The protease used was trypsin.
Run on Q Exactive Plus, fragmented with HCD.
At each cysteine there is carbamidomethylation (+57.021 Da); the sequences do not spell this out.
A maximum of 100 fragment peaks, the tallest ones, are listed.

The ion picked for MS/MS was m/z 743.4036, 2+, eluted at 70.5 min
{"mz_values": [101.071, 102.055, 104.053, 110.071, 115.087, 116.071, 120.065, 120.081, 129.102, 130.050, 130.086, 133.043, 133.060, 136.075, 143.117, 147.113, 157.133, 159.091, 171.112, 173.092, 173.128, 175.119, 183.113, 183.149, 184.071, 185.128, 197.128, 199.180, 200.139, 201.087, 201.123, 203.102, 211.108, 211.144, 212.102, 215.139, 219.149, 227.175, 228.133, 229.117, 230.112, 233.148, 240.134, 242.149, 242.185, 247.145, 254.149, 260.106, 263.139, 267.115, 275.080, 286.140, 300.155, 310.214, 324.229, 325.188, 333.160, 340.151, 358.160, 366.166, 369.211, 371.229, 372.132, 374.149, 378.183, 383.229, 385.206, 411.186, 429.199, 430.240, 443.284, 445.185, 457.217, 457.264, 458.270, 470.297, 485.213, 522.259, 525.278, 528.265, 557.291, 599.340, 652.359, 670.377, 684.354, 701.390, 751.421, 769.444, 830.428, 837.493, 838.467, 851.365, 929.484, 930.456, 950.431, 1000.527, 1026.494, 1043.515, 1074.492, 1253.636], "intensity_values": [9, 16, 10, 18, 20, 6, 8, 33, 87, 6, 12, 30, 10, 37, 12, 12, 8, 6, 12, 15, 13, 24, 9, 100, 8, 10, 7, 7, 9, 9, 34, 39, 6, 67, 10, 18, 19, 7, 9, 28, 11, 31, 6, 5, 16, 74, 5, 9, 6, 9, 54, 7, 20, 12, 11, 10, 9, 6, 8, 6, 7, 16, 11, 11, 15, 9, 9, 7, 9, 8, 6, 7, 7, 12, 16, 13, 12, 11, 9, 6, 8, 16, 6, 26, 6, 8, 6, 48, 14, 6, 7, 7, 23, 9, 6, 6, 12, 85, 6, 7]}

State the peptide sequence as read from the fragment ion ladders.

From precursor m/z 743.4036 and charge 2+, the neutral mass comes to 1484.793 Da.

y series, read from the C-terminus, beginning at water plus a proton (19.018):
y1 120.065: +101.047 = T
y2 233.148: +113.083 = L/I
y4 443.284: +210.136 = a gap that may be L/I + P (this step gives no order)
Gap between the last y ion and the whole peptide (MH+): 1042.52 = a stretch that the mass alone does not identify

b series, read from the N-terminus, beginning at a proton (1.007):
b2 242.185: +241.178 = a gap that may be K + L/I (this step gives no order)
b3 371.229: +129.044 = E
b4 470.297: +99.068 = V
b5 599.340: +129.043 = E
b6 670.377: +71.037 = A
b7 769.444: +99.067 = V
b8 929.484: +160.040 = C(+57.02)
b9 1043.515: +114.031 = N
b11 1253.636: +210.121 = a gap that may be L/I + P (this step gives no order)
Remaining mass between the last b ion and MH+ - H2O: 214.15 = a stretch that the mass alone does not identify

Together the steps give {241.178}EVEAVCN{210.121}LT, with each open stretch written as its mass. L stands for leucine or isoleucine, which have the same mass.

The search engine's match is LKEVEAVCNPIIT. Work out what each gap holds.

LK weighs 241.179, for the gap of 241.178.
PI weighs 210.137, for the gap of 210.121.
Its calculated mass is 1484.791 Da, and the precursor gives 1484.793.

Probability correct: 0.99
Identified fragments: y1 (120.065), y2 (233.148), y4 (443.284), b2 (242.185), b3 (371.229), b4 (470.297), b5 (599.340), b6 (670.377), b7 (769.444), b8 (929.484), b9 (1043.515), b9 2+ (522.259), b11 (1253.636), y1-H2O (102.055), y2-H2O (215.139), b6-H2O (652.359), b7-H2O (751.421), b9-NH3 (1026.494), internal VEA (300.155), internal PII (324.229), internal NPI (325.188), internal EVE-H2O (340.151), internal EVE (358.160), internal CNP (372.132), internal VCN (374.149), internal EVEA (429.199), internal AVCN (445.185), internal CNPI (485.213), imm. C(cam) (133.043)